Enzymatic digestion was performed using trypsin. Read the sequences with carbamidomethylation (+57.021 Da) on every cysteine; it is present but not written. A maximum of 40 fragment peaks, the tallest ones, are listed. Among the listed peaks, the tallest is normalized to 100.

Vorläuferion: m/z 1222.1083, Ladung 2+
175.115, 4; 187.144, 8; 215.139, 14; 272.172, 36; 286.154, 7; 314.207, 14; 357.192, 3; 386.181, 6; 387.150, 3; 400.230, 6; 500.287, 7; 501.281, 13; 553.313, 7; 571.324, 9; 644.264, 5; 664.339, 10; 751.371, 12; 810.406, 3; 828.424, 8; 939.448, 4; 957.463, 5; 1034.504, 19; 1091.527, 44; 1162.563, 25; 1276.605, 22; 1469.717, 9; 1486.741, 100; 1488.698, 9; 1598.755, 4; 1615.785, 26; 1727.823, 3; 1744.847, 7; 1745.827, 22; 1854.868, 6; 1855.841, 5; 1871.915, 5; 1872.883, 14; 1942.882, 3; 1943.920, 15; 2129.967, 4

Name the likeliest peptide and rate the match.
TIVWAQEEPLNAGPWSYTQPR
Reliability: secure

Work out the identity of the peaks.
{"a2+": 187.144, "b2+": 215.139, "y2+": 272.172, "int. VW": 286.154, "b3+": 314.207, "int. VWA": 357.192, "int. WAQ": 386.181, "int. QEE": 387.150, "y3+": 400.230, "b4+": 500.287, "y4+": 501.281, "b5-H2O+": 553.313, "b5+": 571.324, "y5+": 664.339, "y6+": 751.371, "b7-H2O+": 810.406, "b7+": 828.424, "b8-H2O+": 939.448, "b8+": 957.463, "y8+": 1034.504, "y9+": 1091.527, "y10+": 1162.563, "y11+": 1276.605, "y13-NH3+": 1469.717, "y13+": 1486.741, "y14-NH3+": 1598.755, "y14+": 1615.785, "y16-H2O+": 1854.868, "y16+": 1872.883, "y17+": 1943.920}

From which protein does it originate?
Transketolase-like pyrimidine-binding domain-containing protein (SMACR_04160, A0A8S8ZP83), residues 387 to 407.

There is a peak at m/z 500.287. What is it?
m/z 500.287 corresponds to b4+, i.e. the first 4 residues (TIVW), charge 1+.

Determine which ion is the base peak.
m/z 1486.741 is identified as y13+, representing the last 13 residues (PLNAGPWSYTQPR), charge 1+.

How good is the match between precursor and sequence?
Referenced to the computed m/z of 1222.1057, the error is +2.1 ppm.